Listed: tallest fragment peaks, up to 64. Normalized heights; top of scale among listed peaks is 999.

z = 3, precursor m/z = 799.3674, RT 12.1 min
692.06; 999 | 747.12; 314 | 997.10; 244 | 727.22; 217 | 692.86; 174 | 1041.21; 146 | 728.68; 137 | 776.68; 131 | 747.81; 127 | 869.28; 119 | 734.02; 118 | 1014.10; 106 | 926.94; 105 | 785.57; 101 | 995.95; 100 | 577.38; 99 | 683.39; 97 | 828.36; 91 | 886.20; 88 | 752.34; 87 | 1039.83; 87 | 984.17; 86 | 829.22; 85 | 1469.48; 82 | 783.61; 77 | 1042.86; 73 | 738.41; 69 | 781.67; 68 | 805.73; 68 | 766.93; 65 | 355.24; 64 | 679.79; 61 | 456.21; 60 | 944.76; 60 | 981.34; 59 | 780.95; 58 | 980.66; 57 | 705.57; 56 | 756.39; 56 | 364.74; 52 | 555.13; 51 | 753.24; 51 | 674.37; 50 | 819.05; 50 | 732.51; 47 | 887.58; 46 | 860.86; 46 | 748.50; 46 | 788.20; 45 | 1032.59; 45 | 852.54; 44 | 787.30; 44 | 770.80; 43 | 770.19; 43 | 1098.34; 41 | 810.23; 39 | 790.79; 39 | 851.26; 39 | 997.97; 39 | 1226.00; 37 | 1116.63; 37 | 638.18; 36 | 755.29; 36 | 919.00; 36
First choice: SGGNDNNQVQPDQDVTPTSGTHK [99%]
Calculated monoisotopic mass: 2395.0636 Da
Share of listed intensity explained: 38%
Backbone bonds with an ion: 8 of 22
Source protein: Cell wall hydrolase/muramidase (acm2, F9URD9)
Residues: 398-420
Protein's organism: Lactiplantibacillus plantarum
Precursor neutral mass: 2395.080 Da
Cleavage: one end was not made by the enzyme
What each peak is:
  692.06 y13^2
  727.22 y7
  747.12 y14-H2O^2 or y14-NH3^2
  787.30 b8
  810.23 y8-H2O
  828.36 y8
  869.28 y16^2 or b9-NH3
  886.20 b9
  926.94 y17^2
  1041.21 y19^2
  1469.48 b14

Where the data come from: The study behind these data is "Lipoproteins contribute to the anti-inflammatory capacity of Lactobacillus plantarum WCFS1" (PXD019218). Species of origin: Lactiplantibacillus plantarum WCFS1. Experimental condition: strain: WCFS1; material: culture supernatant proteins; medium: chemically defined medium; extract: TCA precipitation, SDS-PAGE gel slices; genotype: wild type; fraction: gel slice 2. The digestion used trypsin. The peptide ions were fragmented by CID; the mass spectrometer was LTQ Orbitrap. Fragment masses are of low resolution, good to about 0.5 m/z.